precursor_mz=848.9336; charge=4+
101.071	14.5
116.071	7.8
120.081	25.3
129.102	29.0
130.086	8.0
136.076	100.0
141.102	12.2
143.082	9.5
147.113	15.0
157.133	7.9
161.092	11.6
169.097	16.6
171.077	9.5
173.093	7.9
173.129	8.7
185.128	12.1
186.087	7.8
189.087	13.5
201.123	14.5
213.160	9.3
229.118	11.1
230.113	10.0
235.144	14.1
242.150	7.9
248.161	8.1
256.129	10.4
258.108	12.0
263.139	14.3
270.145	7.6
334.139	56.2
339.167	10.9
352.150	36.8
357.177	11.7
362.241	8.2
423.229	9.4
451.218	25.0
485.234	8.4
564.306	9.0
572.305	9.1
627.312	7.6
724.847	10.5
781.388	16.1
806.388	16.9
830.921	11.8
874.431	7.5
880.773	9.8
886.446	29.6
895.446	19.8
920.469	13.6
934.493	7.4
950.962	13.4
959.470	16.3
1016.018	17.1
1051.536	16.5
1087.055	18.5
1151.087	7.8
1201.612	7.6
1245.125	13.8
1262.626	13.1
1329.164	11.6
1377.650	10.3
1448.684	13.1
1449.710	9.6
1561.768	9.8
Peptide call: STYVLATPASTQAALQEVLADAEQKGEEESKK [firm, 99%]
Intensity explained: 87%
Precursor neutral mass: 3391.705 Da
Fragment matches: immonium Q at 101.071, y1-H2O at 129.102, y1-NH3 at 130.086, immonium Y at 136.076, internal-PA-CO at 141.102, internal-AA at 143.082, y1 at 147.113, internal-LA-CO at 157.133, a2 at 161.092, internal-PA at 169.097, b2-H2O at 171.077, internal-AT at 173.093, internal-LA at 185.128, b2 at 189.087, internal-EV-CO at 201.123, internal-VL at 213.160, internal-EV at 229.118, internal-TQ at 230.113, internal-YV-CO at 235.144, internal-LQ at 242.150, internal-PAS at 256.129, internal-QE at 258.108, internal-YV at 263.139, internal-ATP at 270.145, b3-H2O at 334.139, internal-QEV-H2O at 339.167, b3 at 352.150, internal-QEV at 357.177, y3 at 362.241, b4 at 451.218, internal-PASTQ at 485.234, b5 at 564.306, y13^2 at 724.847, y14^2 at 781.388, y7 at 806.388, y15^2 at 830.921, y25^3 at 886.446, y16^2 at 895.446, y8 at 934.493, y17-NH3^2 at 950.962, y17^2 at 959.470, y18^2 at 1016.018, y19^2 at 1051.536, y20^2 at 1087.055, y21^2 at 1151.087, y22^2 at 1201.612, y23^2 at 1245.125, y11 at 1262.626, y25^2 at 1329.164, y12 at 1377.650, y13 at 1448.684, y14 at 1561.768

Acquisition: The biological source of the sample is Drosophila melanogaster. Enzyme used for proteolysis: trypsin. MS instrument: Q Exactive | fragmentation: HCD.